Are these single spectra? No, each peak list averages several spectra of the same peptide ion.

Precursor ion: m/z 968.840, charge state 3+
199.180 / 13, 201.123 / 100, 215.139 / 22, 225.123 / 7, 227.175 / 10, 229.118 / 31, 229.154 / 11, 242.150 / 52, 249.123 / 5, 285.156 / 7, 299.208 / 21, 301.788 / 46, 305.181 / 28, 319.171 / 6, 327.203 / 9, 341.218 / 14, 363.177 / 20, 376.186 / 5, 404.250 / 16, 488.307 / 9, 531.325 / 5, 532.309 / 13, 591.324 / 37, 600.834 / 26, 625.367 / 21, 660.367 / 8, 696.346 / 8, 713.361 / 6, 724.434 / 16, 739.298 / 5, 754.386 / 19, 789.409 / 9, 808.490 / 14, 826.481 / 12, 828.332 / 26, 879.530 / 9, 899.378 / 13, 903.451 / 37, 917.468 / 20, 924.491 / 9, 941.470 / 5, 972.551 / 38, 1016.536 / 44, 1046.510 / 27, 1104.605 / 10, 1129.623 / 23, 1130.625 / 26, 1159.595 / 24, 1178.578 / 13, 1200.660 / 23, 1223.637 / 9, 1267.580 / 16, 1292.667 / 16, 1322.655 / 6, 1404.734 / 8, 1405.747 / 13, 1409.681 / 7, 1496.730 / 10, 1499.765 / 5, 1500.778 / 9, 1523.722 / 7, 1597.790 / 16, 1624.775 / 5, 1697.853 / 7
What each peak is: 305.181 [y3+], 404.250 [y4+], 532.309 [y5+], 660.367 [y6+], 789.409 [y7+], 903.451 [y8+], 1016.536 [y9+], 1129.623 [y10+], 1200.660 [y11+], 600.834 [y11++], 327.203 [b4+], 1178.578 [b13+], 1404.734 [b15+], 299.208 [a4+], 285.156 [int(QVG)], 341.218 [int(LLN)], 1130.625 [y10+ isotope], 1405.747 [b15+ isotope]
Sequence: GLGVSGEAEGHALLLGN[Deamidated]QALLNEQQVGTK
Confidence: 90%
Modified residues: deamidation on N17 | Matched intensity: 30% | Cleavages seen: 12 of 28 | Species: Escherichia coli

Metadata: Sample: Escherichia coli. Peptides were fragmented with HCD.